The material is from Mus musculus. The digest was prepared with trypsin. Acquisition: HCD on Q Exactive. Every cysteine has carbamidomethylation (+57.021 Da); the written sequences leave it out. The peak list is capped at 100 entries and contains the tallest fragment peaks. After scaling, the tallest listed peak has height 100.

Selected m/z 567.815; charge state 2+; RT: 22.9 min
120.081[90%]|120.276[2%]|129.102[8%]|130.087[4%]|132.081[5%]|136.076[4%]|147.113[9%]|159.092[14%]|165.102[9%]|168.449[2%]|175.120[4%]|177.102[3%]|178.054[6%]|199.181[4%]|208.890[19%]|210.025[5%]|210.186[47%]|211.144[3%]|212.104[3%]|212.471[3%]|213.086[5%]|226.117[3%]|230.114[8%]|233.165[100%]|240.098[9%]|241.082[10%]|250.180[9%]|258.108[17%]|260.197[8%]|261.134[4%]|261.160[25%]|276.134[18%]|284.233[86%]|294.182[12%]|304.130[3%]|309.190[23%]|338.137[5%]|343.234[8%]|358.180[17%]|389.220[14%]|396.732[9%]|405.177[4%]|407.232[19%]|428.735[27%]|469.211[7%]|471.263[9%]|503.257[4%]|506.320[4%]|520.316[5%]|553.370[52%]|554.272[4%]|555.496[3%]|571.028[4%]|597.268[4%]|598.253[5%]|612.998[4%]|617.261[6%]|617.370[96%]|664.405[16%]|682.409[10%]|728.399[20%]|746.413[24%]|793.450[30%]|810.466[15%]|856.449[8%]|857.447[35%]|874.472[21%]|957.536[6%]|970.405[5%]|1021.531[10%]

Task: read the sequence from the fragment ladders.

Precursor: m/z 567.815; charge: 2+; neutral mass: 1133.615 Da.

In the y series, reading runs from the C-terminus and begins at water plus a proton (19.018):
y1 147.113: +128.095 = K
y2 260.197: +113.084 = L/I
y3 407.232: +147.035 = M(+15.99)
y4 520.316: +113.084 = L/I
y5 617.370: +97.054 = P
y6 746.413: +129.043 = E
y7 874.472: +128.059 = Q
y8 1021.531: +147.059 = F
Subtracting the last y ion from MH+: 113.09 = L/I

Beginning at a proton (1.007), read the b ions from the N-terminus:
b2 261.160: +260.153 = a gap consistent with F + L/I
b3 389.220: +128.060 = Q
b 728.399: +339.179 = a stretch that the mass alone does not identify
Spacing between the final b ion and MH+ minus water: 388.21 = a stretch that the mass alone does not identify

The peptide in the match is LFQEPLM[Oxidation]LK, at 1133.615 Da by calculation. The masses do not tell L from I, so that choice is not read from the ladders.

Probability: 0.99
Fragment assignments:
imm(F): 120.08
y1-H2O+: 129.10
y1-NH3+: 130.09
y1+: 147.11
int PL: 211.14
int QE-CO: 230.11
a2+: 233.17
int QE-H2O: 240.10
int QE: 258.11
y2+: 260.20
b2+: 261.16
int FQ: 276.13
y5++: 309.19
y3-CH4SO+: 343.23
int PLM[Oxidation]: 358.18
b3+: 389.22
int FQE: 405.18
y3+: 407.23
y7-H2O++: 428.74
int PLM[Oxidation]L: 471.26
y4+: 520.32
y5-CH4SO+: 553.37
y5+: 617.37
y6-CH4SO+: 682.41
b6+: 728.40
y6+: 746.41
y7-NH3+: 857.45
y7+: 874.47
y8-CH4SO+: 957.54
y8+: 1021.53